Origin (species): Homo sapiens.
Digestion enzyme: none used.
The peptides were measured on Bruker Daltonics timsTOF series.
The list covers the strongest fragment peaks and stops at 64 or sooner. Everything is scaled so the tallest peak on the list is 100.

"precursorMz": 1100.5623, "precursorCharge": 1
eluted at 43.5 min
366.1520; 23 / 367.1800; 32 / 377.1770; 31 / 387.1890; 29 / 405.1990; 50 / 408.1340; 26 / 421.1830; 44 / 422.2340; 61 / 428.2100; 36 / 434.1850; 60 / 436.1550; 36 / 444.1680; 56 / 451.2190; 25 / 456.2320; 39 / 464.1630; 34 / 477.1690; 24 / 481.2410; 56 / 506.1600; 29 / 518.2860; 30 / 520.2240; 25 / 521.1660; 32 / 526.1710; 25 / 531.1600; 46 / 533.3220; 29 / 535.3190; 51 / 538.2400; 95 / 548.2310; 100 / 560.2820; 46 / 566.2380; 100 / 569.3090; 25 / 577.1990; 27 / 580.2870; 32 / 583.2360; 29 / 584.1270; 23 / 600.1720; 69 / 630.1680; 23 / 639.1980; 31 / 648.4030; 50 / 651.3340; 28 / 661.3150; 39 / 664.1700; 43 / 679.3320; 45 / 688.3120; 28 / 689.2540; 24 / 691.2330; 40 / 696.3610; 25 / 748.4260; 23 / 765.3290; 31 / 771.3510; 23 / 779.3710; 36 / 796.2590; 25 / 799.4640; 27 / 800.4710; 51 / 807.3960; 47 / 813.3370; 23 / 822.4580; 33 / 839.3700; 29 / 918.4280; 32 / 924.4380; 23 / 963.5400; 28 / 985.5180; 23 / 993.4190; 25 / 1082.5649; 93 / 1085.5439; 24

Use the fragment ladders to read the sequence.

Converting the precursor at m/z 1100.5623 (1+) to neutral mass gives 1099.555 Da.

Beginning at water plus a proton (19.018), read the y ions from the C-terminus:
y ion 422.2340: +403.2162 = a gap (residues unknown)
y ion 535.3190: +113.0850 = L/I
y ion 648.4030: +113.0840 = L/I
y ion 822.4580: +174.0550 = possibly A + C, or S + S (order not shown)
y ion 985.5180: +163.0600 = Y
Whole peptide (MH+) minus the last y ion: 115.04 = D

The b ions, taken from the N-terminus, build up from a proton (1.007):
b ion 566.2380: +565.2307 = a gap (residues unknown)
b ion 679.3320: +113.0940 = L/I
b ion 807.3960: +128.0640 = Q
MH+ minus water minus the last b ion: 275.16 = possibly F + K (order not shown)

These singly charged ions give only part of the sequence: DY{174.0550}LLQ{275.16}. L is written for L/I.

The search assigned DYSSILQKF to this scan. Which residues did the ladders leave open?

174.0550: SS, 174.064 by calculation
275.16: KF, 275.163 by calculation
The whole peptide comes to 1099.555 Da, against 1099.555 measured.

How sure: 99%
Annotation:
mz,ion
422.2340,y3
451.2190,internal-YSSI
518.2860,y4-NH3
535.3190,y4
538.2400,a5
548.2310,b5-H2O
566.2380,b5
648.4030,y5
651.3340,a6
661.3150,b6-H2O
679.3320,b6
807.3960,b7
822.4580,y7
918.4280,b8-NH3
985.5180,y8
1082.5649,precursor-H2O